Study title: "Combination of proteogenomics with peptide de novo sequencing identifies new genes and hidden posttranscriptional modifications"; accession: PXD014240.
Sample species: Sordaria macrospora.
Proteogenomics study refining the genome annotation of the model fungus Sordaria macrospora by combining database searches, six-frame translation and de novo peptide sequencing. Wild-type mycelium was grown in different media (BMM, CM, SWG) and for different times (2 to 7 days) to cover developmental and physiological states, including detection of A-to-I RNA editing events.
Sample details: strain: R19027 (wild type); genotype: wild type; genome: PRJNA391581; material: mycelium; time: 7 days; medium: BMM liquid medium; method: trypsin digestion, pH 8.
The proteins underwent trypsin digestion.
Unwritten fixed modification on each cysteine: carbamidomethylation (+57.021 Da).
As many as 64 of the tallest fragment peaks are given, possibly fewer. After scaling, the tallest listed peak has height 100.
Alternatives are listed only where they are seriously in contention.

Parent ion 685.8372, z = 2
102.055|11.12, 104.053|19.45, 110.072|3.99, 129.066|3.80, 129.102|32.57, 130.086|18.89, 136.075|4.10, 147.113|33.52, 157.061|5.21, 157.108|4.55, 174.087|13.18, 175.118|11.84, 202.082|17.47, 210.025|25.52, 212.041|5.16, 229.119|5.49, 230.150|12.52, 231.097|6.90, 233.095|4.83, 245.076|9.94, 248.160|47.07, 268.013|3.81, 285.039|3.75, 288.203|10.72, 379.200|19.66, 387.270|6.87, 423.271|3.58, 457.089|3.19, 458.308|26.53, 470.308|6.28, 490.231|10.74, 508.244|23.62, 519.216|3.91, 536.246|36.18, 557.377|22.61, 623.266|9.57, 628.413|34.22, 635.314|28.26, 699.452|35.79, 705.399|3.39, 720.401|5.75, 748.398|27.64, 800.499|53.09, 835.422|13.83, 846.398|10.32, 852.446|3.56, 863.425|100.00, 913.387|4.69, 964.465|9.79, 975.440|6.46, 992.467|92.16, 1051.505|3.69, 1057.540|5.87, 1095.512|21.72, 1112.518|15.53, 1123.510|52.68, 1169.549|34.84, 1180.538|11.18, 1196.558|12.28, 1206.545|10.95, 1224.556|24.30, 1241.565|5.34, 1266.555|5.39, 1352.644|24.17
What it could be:
#1 RYTDVIDEMTK: secure
Error: +3.7 ppm
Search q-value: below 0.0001
Protein match: 1,3-beta-glucanosyltransferase (SMACR_05105, A0A8S8ZMX4)
Position in protein: 138-148
Organism: Sordaria macrospora
Neutral mass: 1369.660 Da
Stretches of unproven order: R1-Y2, T3-D4
Fragment matches: imm E 102.055, imm M 104.053, y1-H2O 129.102, y1-NH3 130.086, imm Y 136.075, y1 147.113, internal ID 229.119, y2-H2O 230.150, internal MT 233.095, internal DE 245.076, y2 248.160, y3 379.200, y4-H2O 490.231, y4 508.244, b4-NH3 519.216, b4 536.246, y5 623.266, b5 635.314, a6 720.401, b6 748.398, y7 835.422, b7-NH3 846.398, b7 863.425, b8-NH3 975.440, b8 992.467, y9 1051.505, a9 1095.512, b9 1123.510, y10-H2O 1196.558, b10-H2O 1206.545, b10 1224.556